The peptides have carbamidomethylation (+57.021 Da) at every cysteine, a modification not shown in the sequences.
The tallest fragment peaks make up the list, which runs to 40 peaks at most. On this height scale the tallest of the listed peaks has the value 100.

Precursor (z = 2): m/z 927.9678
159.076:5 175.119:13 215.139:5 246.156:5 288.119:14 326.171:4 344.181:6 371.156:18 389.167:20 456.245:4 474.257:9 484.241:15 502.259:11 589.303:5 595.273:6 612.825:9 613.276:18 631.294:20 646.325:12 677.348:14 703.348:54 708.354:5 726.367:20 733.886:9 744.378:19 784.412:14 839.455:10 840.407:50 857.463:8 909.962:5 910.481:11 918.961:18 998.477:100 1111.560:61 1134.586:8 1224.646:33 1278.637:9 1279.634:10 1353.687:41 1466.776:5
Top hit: TGETIELLASHGGSGAQAR
Certainty: 99%
Mods: none
Calculated monoisotopic mass: 1853.9232 Da
Cleavages seen: 12 of 18
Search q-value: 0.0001
Neutral mass: 1853.921 Da
Order not fixed by the main ion series: T1-G2, I5-E6, A9-S10, S14-Q17
Fragment matches: b2+ 159.076, y1+ 175.119, int(TI) 215.139, y2+ 246.156, b3+ 288.119, int(ETI-H2O) 326.171, int(ETI) 344.181, b4-H2O+ 371.156, b4+ 389.167, b5-H2O+ 484.241, y6+ 589.303, y13++ 612.825, b6+ 631.294, y7+ 646.325, y8+ 703.348, b7-H2O+ 726.367, y15++ 733.886, b7+ 744.378, y16++ 784.412, b8-H2O+ 839.455, y9+ 840.407, b8+ 857.463, b9-H2O+ 910.481, prec-H2O++ 918.961, y11+ 998.477, y12+ 1111.560, b11-H2O+ 1134.586, y13+ 1224.646, y15+ 1466.776

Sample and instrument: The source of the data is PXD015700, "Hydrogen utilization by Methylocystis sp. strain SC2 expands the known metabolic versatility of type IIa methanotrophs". Sample source (organism): Methylocystis hydrogenophila. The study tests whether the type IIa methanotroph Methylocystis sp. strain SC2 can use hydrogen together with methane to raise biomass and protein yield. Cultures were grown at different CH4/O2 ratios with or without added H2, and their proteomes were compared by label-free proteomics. Conditions of this sample: strain: SC2; material: cells. Peptides were produced with trypsin as the protease. Acquired on Q Exactive.